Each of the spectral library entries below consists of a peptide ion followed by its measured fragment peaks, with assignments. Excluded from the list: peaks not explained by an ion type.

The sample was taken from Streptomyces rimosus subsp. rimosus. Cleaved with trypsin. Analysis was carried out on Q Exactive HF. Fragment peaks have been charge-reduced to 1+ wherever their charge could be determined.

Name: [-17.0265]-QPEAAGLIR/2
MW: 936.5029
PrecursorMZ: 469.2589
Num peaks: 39
70.066 32 immonium P
84.045 12 a1
86.097 36 immonium L/I
101.072 3 immonium Q
102.056 60 immonium E
112.087 2 immonium R-NH3
129.065 2 int AG
143.118 2 int GL-CO
158.093 3 y1-NH3
171.113 2 int GL
173.093 4 int EA-CO
175.120 40 y1
181.098 36 a2
183.077 4 int EA-H2O
191.079 3 b2-H2O
200.104 1 int AAG
201.088 17 int EA
209.093 60 b2
227.103 2 int PE
242.151 3 int AGL
265.178 1 y5++
271.177 12 y2-NH3
284.197 1 int GLI
288.204 21 y2
310.139 13 a3
313.187 2 int AAGL
338.136 89 b3
381.179 5 a4
391.163 4 b4-H2O
401.289 10 y3
409.173 22 b4
441.283 4 y4-NH3
458.310 100 y4
480.210 5 b5
529.348 67 y5
537.234 3 b6
600.385 28 y6
711.417 16 y7-H2O
729.428 22 y7
Estimated confidence: 99%

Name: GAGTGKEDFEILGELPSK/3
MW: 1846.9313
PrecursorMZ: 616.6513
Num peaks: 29
129.066 7 b2
129.103 12 y1-H2O
130.087 5 y1-NH3
147.113 12 y1
159.077 5 int GT
171.113 6 int LG
185.093 7 int PS
186.124 4 int GK
187.072 5 int GE
234.146 12 y2
298.175 4 int LPS
300.156 13 int LGE
313.187 10 y3-H2O
331.198 100 y3
413.241 5 int EILG
444.283 21 y4
573.326 7 y5
601.297 4 b7
630.349 99 y6
743.435 64 y7
835.398 5 a9
845.381 4 b9-H2O
846.370 6 b9-NH3
856.516 8 y8
863.390 12 b9
974.420 11 b10-H2O
992.434 62 b10
1087.507 5 b11-H2O
1105.518 22 b11
Estimated confidence: 99%